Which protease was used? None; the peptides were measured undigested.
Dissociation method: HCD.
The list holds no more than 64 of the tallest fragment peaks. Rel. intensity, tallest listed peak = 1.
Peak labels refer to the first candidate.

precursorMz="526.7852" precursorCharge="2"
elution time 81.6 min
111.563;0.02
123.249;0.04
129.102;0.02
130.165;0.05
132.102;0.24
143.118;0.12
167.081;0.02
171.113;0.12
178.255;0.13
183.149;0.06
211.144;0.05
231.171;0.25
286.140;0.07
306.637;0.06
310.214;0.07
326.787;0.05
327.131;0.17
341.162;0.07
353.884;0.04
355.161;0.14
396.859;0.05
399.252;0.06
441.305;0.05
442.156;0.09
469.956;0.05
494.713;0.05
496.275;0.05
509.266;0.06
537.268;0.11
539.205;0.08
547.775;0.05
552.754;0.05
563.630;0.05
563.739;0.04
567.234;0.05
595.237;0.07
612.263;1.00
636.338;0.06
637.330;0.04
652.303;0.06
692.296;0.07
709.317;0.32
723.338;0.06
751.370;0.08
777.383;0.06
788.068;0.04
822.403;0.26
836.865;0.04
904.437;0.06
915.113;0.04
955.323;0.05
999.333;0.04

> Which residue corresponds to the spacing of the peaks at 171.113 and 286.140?
The separation is 115.027, consistent with aspartate (D) at residue mass 115.027.

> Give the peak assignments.
132.10,y1+
231.17,y2+
441.31,y4+
171.11,b2+
286.14,b3+
612.26,b6+
709.32,b7+
822.40,b8+
595.24,b6-NH3+
692.30,b7-NH3+
904.44,b9-NH3+
143.12,a2+
183.15,int PL-CO
211.14,int PL
310.21,int PLV
327.13,int PDN
442.16,int DPDN
537.27,int PDNPL
636.34,int PDNPLV

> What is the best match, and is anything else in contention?
* VADPDNPLVL (0.99)

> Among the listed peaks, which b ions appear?
b2, b3, b6, b7 and b8.

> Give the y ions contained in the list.
y1, y2 and y4.